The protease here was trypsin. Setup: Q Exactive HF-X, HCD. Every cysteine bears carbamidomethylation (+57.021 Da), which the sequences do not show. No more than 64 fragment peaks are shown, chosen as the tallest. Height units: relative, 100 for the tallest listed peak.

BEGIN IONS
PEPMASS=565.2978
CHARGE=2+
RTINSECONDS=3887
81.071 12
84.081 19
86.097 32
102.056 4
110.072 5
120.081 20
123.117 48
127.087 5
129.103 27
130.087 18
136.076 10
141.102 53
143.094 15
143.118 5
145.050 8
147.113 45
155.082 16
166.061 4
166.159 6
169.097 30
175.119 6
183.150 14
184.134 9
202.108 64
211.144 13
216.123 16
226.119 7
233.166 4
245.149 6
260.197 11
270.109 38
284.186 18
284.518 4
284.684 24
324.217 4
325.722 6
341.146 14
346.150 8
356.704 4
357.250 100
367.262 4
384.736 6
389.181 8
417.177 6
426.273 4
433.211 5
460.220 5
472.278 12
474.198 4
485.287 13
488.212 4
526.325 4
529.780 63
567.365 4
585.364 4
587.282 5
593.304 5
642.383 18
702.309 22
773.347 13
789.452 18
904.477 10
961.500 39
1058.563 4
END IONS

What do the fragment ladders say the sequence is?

The precursor appears at m/z 565.2978 with charge 2+; its neutral mass is 1128.581 Da.

y-ion ladder, read starting at the C-terminus, from H2O plus a proton (19.018):
y1 147.113: +128.095 = K
y2 260.197: +113.084 = L/I
y3 357.250: +97.053 = P
y4 472.278: +115.028 = D
y5 585.364: +113.086 = L/I
y6 642.383: +57.019 = G
y7 789.452: +147.069 = F
y8 904.477: +115.025 = D
y9 961.500: +57.023 = G
y10 1058.563: +97.063 = P
The gap from the last y ion to the whole peptide (MH+) is 71.03, which corresponds to A

b-ion series, N-terminus onward, starting at 1.007 (a proton):
b2 169.097: +168.090 = a gap consistent with A + P
b3 226.119: +57.022 = G
b4 341.146: +115.027 = D
b5 488.212: +147.066 = F
b? 773.347: +285.135 = a gap consistent with E + R, or V + W
From the final b ion to the whole peptide (MH+ minus water): 338.23 = a gap, left open

Answer: the peptide is APGDFGIDPLK, with calculated mass 1128.582 Da. The steps do not tell L from I, so the letters chosen there are not shown by the ladders.

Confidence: almost certain
Peak identities: 147.113 -> y_1, 260.197 -> y_2, 357.250 -> y_3, 472.278 -> y_4, 585.364 -> y_5, 642.383 -> y_6, 789.452 -> y_7, 904.477 -> y_8, 961.500 -> y_9, 1058.563 -> y_10, 529.780 -> y_10 2+, 169.097 -> b_2, 226.119 -> b_3, 341.146 -> b_4, 488.212 -> b_5, 773.347 -> b_8, 129.103 -> y_1-H2O, 130.087 -> y_1-NH3, 141.102 -> a_2, 460.220 -> a_5, 127.087 -> PG-CO internal, 155.082 -> PG internal, 183.150 -> PL-CO internal, 211.144 -> PL internal, 270.109 -> PGD internal, 417.177 -> PGDF internal, 433.211 -> DFGI internal, 474.198 -> PGDFG internal, 587.282 -> PGDFGI internal, 84.081 -> imm. K-NH3, 86.097 -> imm. L/I, 120.081 -> imm. F